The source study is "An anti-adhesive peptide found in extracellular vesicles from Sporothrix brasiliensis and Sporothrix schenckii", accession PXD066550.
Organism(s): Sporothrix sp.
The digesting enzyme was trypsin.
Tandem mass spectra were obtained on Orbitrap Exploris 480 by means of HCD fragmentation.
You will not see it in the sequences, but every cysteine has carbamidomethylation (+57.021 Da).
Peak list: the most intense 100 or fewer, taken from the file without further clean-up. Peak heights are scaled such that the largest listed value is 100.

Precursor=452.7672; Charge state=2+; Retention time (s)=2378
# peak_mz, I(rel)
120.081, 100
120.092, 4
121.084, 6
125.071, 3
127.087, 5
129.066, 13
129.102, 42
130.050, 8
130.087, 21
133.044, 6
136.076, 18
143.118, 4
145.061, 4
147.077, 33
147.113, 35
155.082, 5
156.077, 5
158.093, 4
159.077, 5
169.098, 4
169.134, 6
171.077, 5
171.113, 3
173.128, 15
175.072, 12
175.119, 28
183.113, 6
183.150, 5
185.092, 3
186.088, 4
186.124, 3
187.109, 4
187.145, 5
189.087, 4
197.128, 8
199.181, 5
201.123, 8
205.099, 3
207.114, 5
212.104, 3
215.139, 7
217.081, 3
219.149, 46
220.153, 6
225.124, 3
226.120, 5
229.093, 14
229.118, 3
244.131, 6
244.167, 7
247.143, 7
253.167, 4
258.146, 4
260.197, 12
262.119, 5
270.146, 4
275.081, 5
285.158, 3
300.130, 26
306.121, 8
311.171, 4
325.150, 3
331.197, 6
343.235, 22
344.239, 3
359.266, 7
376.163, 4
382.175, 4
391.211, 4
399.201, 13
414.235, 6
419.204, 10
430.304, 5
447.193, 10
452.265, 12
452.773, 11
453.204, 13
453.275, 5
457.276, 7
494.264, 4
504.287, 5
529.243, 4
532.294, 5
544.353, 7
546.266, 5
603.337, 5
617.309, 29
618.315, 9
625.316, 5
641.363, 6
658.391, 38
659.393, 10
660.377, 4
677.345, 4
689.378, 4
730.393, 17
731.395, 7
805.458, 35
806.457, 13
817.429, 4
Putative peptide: VFNNAVLK (99%)
Modified residues: none; Calculated mass: 903.5178 Da; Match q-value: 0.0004
Peak labels:
- imm(F), 120.081
- a2+, 219.149
- y1-H2O+, 129.102
- y6+, 658.391
- y1+, 147.113
- y7+, 805.458
- int. NNA, 300.130
- y1-NH3+, 130.087
- int. NNAV, 399.201
- y7+ M+1, 806.457
- y2+, 260.197
- y6+ M+1, 659.393
- y5+, 544.353
- b2+, 247.143
- y3+, 359.266
- a2+ M+1, 220.153
- imm(F) M+1, 121.084
- y6-NH3+, 641.363
- y4+, 430.304
- b5+, 546.266
- int. FNN, 376.163
- b5-NH3+, 529.243
- int. NAV, 285.158